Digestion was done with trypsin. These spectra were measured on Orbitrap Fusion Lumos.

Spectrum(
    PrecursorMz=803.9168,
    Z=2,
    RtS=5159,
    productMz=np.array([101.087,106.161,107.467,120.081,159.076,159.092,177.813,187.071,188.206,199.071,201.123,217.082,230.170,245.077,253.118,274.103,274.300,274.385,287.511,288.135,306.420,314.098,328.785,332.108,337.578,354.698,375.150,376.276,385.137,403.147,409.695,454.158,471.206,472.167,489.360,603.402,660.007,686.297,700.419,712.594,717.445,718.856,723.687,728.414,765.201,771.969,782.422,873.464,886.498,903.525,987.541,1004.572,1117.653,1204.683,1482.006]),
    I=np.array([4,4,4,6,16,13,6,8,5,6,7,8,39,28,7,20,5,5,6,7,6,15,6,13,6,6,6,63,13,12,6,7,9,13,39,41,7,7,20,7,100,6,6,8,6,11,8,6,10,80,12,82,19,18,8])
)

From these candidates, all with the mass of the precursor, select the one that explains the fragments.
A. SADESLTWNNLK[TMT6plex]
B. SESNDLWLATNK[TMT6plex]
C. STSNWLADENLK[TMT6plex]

Answer: A
Totals of matched b and y ions: 11 for A, 2 for B and 3 for C.

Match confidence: 0.99
Ion assignments:
- 159.08: b2
- 159.09: imm. W
- 187.07: int AD
- 199.07: int ES-H2O
- 201.12: int SL
- 217.08: int ES
- 230.17: intact tag
- 245.08: int DE
- 274.10: b3
- 288.14: int TW
- 314.10: int DES-H2O
- 332.11: int DES
- 375.15: a4
- 376.28: y1
- 385.14: b4-H2O
- 403.15: b4
- 472.17: b5-H2O
- 489.36: y2
- 603.40: y3
- 686.30: b7-H2O
- 700.42: y4-NH3
- 717.45: y4
- 886.50: y5-NH3
- 903.53: y5
- 987.54: y6-NH3
- 1004.57: y6
- 1117.65: y7
- 1204.68: y8